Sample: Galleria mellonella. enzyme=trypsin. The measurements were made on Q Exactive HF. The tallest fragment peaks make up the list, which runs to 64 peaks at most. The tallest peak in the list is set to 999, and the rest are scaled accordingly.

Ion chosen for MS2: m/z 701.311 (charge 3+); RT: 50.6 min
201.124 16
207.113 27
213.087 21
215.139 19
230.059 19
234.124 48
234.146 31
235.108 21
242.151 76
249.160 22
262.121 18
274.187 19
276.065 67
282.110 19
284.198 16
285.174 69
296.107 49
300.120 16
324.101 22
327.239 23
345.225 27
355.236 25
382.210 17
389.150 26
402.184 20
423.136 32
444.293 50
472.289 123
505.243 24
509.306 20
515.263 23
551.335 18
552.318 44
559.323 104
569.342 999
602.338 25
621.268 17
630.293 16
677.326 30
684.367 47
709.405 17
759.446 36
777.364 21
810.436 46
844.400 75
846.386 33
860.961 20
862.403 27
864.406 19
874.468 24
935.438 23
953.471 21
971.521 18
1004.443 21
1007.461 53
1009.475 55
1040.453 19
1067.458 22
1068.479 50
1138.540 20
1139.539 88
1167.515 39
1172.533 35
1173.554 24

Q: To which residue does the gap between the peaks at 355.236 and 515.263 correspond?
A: The gap is 160.027, which matches cysteine (C) with carbamidomethylation, residue mass 160.031.

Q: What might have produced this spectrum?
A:
* AGLIC[Carbamidomethyl]DFSAC[Carbamidomethyl]YC[Carbamidomethyl]DPPTVR: firm

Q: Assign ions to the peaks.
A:
- 201.124: int TV
- 207.113: int FS-CO
- 213.087: int DP
- 235.108: int FS
- 242.151: b3
- 274.187: y2
- 276.065: int C[Carbamidomethyl]D
- 284.198: int GLI
- 285.174: y5^2
- 296.107: int C[Carbamidomethyl]Y-CO
- 324.101: int C[Carbamidomethyl]Y
- 327.239: a4
- 355.236: b4
- 389.150: int IC[Carbamidomethyl]D
- 423.136: int C[Carbamidomethyl]DF
- 472.289: y4
- 515.263: b5
- 551.335: y5-H2O
- 552.318: y5-NH3
- 569.342: y5
- 630.293: b6
- 684.367: y6
- 777.364: b7
- 844.400: y7
- 846.386: b8-H2O
- 864.406: b8
- 935.438: b9
- 1007.461: y8
- 1167.515: y9

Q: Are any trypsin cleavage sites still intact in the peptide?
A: No missed sites.

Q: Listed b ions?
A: b3, b4, b5, b6, b7, b8 and b9.

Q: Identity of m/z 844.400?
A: Ion y7 is the peak at m/z 844.400: the last 7 residues (CDPPTVR), charge 1+.